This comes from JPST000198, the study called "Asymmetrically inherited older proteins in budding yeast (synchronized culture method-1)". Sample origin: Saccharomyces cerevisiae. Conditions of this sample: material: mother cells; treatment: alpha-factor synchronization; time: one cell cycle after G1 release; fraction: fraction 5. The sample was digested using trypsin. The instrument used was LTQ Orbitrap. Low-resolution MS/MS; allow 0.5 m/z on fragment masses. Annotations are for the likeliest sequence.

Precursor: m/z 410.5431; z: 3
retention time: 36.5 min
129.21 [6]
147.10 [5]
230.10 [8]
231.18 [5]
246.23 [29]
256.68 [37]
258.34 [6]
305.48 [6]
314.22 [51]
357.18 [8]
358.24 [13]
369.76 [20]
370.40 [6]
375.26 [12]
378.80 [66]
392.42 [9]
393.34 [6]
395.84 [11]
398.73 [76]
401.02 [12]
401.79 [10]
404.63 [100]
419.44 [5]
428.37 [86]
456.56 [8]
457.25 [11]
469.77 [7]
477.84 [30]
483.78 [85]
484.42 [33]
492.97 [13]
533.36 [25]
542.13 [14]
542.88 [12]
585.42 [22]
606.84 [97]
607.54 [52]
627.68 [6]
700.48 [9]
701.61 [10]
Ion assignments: [(147.10, "y1 +K"), (246.23, "y2 +V"), (256.68, "y4 2+ +HE"), (314.22, "y5 2+ +D"), (378.80, "y6 2+ +E"), (477.84, "y8 2+ +VV"), (492.97, "b8 2+"), (129.21, "y1-H2O"), (369.76, "y6-H2O 2+"), (457.25, "b4-NH3"), (585.42, "b5-H2O"), (483.78, "b8-H2O 2+"), (533.36, "b9-H2O 2+"), (357.18, "b3-H2O or y3-H2O"), (358.24, "b3-NH3 or y3-NH3"), (375.26, "y3 or b3"), (428.37, "y7 2+ or b7 2+"), (542.13, "b9 2+ or y9-H2O 2+"), (404.63, "precursor-H2O 3+")]
Putative IDs: {"QFVVEDHEVK": "near certain"}
Precursor mass error: -1.1 ppm
Backbone bonds with an ion: 6 of 9
From protein: Protein SEY1 (SEY1, Q99287)
Position in protein: 751-760
Order taken from the database: Q1-F2, H7-E8